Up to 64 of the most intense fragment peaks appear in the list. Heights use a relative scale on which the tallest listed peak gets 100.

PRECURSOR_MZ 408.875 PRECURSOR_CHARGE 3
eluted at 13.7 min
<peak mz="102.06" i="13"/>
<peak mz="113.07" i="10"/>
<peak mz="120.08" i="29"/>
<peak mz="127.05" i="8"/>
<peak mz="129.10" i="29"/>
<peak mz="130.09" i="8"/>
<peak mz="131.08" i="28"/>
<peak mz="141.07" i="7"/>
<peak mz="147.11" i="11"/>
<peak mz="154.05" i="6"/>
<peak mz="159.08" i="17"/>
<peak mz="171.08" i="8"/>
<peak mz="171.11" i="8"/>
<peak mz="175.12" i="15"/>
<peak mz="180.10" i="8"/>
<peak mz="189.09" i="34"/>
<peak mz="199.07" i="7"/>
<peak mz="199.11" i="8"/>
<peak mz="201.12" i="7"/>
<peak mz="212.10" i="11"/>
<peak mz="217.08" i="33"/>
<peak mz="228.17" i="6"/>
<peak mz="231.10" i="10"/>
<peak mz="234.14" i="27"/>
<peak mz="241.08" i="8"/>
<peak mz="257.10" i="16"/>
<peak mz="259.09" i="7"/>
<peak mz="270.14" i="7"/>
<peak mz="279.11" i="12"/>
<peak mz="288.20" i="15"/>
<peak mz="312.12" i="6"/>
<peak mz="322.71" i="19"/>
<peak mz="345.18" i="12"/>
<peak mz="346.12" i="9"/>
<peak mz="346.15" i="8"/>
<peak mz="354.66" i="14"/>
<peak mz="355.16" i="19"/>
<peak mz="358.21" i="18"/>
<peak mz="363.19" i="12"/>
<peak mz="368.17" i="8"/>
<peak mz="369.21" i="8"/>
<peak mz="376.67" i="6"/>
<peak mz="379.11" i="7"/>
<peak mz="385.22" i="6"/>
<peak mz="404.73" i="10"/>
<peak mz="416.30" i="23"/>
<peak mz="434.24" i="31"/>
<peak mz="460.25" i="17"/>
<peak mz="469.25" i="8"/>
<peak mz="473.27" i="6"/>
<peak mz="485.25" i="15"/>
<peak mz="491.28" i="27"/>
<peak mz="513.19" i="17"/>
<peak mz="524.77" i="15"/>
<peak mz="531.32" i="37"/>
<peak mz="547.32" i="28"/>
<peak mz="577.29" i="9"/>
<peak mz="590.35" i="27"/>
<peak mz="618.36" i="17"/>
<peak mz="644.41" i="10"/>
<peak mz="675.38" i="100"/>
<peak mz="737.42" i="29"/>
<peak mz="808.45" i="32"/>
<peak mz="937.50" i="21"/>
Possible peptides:
  ASEEAFVKESK | confident
Modifications: none; Molecular formula: C53H85N13O20; Cleavages seen: 10 of 10; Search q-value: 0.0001; Source protein: Clathrin light chain B (CLTB, P09497); Residues: 174-184; Species: Homo sapiens; Stretches of unproven order: none
What each peak is:
<peak mz="102.06" i="13"/> <immonium E>
<peak mz="113.07" i="10"/> <?>
<peak mz="120.08" i="29"/> <immonium F>
<peak mz="127.05" i="8"/> <?>
<peak mz="129.10" i="29"/> <y(1)-H2O>
<peak mz="130.09" i="8"/> <y(1)-NH3>
<peak mz="131.08" i="28"/> <a(2)>
<peak mz="141.07" i="7"/> <b(2)-H2O>
<peak mz="147.11" i="11"/> <y(1)>
<peak mz="154.05" i="6"/> <?>
<peak mz="159.08" i="17"/> <b(2)>
<peak mz="171.08" i="8"/> <?>
<peak mz="171.11" i="8"/> <?>
<peak mz="175.12" i="15"/> <?>
<peak mz="180.10" i="8"/> <?>
<peak mz="189.09" i="34"/> <?>
<peak mz="199.07" i="7"/> <?>
<peak mz="199.11" i="8"/> <?>
<peak mz="201.12" i="7"/> <?>
<peak mz="212.10" i="11"/> <?>
<peak mz="217.08" i="33"/> <?>
<peak mz="228.17" i="6"/> <?>
<peak mz="231.10" i="10"/> <?>
<peak mz="234.14" i="27"/> <y(2)>
<peak mz="241.08" i="8"/> <?>
<peak mz="257.10" i="16"/> <?>
<peak mz="259.09" i="7"/> <?>
<peak mz="270.14" i="7"/> <?>
<peak mz="279.11" i="12"/> <?>
<peak mz="288.20" i="15"/> <?>
<peak mz="312.12" i="6"/> <?>
<peak mz="322.71" i="19"/> <?>
<peak mz="345.18" i="12"/> <y(3)-H2O>
<peak mz="346.12" i="9"/> <internal-SEE>
<peak mz="346.15" i="8"/> <?>
<peak mz="354.66" i="14"/> <?>
<peak mz="355.16" i="19"/> <?>
<peak mz="358.21" i="18"/> <?>
<peak mz="363.19" i="12"/> <y(3)>
<peak mz="368.17" i="8"/> <?>
<peak mz="369.21" i="8"/> <y(6)²⁺>
<peak mz="376.67" i="6"/> <?>
<peak mz="379.11" i="7"/> <?>
<peak mz="385.22" i="6"/> <?>
<peak mz="404.73" i="10"/> <y(7)²⁺>
<peak mz="416.30" i="23"/> <?>
<peak mz="434.24" i="31"/> <?>
<peak mz="460.25" i="17"/> <y(8)-H2O²⁺>
<peak mz="469.25" i="8"/> <y(8)²⁺>
<peak mz="473.27" i="6"/> <y(4)-H2O>
<peak mz="485.25" i="15"/> <?>
<peak mz="491.28" i="27"/> <y(4)>
<peak mz="513.19" i="17"/> <?>
<peak mz="524.77" i="15"/> <y(9)-H2O²⁺>
<peak mz="531.32" i="37"/> <?>
<peak mz="547.32" i="28"/> <?>
<peak mz="577.29" i="9"/> <y(10)²⁺>
<peak mz="590.35" i="27"/> <y(5)>
<peak mz="618.36" i="17"/> <?>
<peak mz="644.41" i="10"/> <?>
<peak mz="675.38" i="100"/> <?>
<peak mz="737.42" i="29"/> <y(6)>
<peak mz="808.45" i="32"/> <y(7)>
<peak mz="937.50" i="21"/> <y(8)>

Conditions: In terms of species, the sample is from Homo sapiens. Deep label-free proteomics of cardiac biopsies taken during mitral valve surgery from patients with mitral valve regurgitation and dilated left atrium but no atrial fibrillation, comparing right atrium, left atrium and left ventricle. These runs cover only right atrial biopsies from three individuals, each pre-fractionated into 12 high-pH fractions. Peptides were generated by digestion with trypsin. Mass spectrometer: Q Exactive. Fragmentation method: HCD.